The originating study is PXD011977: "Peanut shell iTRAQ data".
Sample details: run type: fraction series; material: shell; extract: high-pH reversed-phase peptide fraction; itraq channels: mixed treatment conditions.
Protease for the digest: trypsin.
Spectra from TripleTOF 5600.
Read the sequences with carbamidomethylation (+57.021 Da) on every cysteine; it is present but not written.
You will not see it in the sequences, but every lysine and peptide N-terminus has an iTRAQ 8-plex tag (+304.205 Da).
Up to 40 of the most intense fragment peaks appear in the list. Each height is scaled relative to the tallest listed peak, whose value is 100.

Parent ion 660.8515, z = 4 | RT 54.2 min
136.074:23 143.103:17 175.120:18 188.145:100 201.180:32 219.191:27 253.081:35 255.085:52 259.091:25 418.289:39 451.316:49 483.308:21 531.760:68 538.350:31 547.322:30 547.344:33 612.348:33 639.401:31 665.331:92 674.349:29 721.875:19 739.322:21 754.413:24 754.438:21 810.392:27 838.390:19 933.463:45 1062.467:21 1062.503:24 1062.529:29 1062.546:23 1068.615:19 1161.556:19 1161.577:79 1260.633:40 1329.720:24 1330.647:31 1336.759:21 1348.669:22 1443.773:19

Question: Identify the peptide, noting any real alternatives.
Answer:
#1 RPEMDEVVSLLEAIDTSK, almost certain, 99%

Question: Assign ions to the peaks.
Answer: {"451.316": "y1", "531.760": "b6²⁺", "538.350": "y2", "639.401": "y3", "665.331": "b9-H2O²⁺", "674.349": "b9²⁺", "721.875": "b10-H2O²⁺", "754.413": "y4", "933.463": "b5", "1062.529": "b6", "1161.577": "b7", "1260.633": "b8", "1330.647": "b9-NH3", "1443.773": "b10-NH3"}

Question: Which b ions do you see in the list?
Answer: b5, b6, b7, b8 and b9.

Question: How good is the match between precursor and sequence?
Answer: The deviation from the calculated m/z of 660.8648 is -20.1 ppm.